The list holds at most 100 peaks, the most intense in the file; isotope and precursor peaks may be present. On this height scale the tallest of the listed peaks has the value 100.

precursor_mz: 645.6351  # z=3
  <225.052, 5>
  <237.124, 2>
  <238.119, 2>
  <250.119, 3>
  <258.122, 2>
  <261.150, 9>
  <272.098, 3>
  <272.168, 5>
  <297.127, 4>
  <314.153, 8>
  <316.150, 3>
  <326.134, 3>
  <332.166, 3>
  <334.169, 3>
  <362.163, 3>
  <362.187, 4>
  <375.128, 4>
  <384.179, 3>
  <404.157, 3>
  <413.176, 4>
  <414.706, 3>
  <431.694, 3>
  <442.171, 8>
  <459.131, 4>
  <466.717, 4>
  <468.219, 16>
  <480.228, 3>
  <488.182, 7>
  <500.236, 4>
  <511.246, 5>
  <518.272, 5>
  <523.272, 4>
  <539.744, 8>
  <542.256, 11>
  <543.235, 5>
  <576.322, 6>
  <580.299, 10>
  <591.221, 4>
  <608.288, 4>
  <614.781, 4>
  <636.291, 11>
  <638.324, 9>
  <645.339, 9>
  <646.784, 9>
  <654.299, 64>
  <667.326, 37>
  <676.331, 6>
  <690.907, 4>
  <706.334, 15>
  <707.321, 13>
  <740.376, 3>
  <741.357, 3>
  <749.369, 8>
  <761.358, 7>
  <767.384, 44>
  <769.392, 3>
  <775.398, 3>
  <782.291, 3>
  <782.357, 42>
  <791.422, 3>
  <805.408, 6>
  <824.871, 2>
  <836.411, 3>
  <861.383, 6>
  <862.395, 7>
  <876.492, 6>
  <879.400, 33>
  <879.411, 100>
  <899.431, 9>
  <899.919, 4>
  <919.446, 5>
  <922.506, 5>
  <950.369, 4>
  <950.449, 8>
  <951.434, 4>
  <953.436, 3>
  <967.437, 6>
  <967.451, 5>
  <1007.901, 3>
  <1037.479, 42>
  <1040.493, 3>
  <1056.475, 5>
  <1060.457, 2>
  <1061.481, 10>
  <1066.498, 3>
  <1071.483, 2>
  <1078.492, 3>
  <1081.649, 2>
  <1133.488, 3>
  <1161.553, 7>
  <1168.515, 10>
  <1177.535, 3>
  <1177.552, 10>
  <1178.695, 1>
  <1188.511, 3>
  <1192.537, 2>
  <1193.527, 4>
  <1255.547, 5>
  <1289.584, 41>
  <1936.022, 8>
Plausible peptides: {"HTASAWLMSAPN[+0.9840]SGPHNR": "high, 99%"}
PTMs: deamidation on N12
Theoretical neutral mass: 1933.8853 Da
Backbone bonds with an ion: 11 of 17
Protein: N-acetylmuramoyl-L-alanine amidase (PGLYRP2, Q96PD5)
Observed mass: 1933.883 Da
Identified fragments: y8 (879.411) | b6 (654.299) | b7 (767.384) | y7 (782.357) | y10 (1037.479) | y6 (667.326) | b5 (468.219) | b6-H2O (636.291) | y11 (1168.515) | y5 (580.299) | y17²⁺ (899.431) | int(LMS-H2O) (314.153) | y9 (950.449) | b7-H2O (749.369) | y8-NH3 (862.395) | y14-NH3²⁺ (761.358) | y8-H2O (861.383) | b9-H2O (967.451) | b10 (1056.475) | y9-H2O²⁺ (466.717) | y4 (523.272) | int(LMS) (332.166) | y8-NH3²⁺ (431.694) | y6²⁺ (334.169) | int(AW) (258.122)

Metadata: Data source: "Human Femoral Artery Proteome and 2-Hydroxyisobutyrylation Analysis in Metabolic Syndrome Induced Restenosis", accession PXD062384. Sampled organism(s): Homo sapiens. Proteolysis: trypsin. Acquisition instrument: timsTOF Pro. Processing: isotope clusters collapsed and converted to charge 1; other peaks left as measured.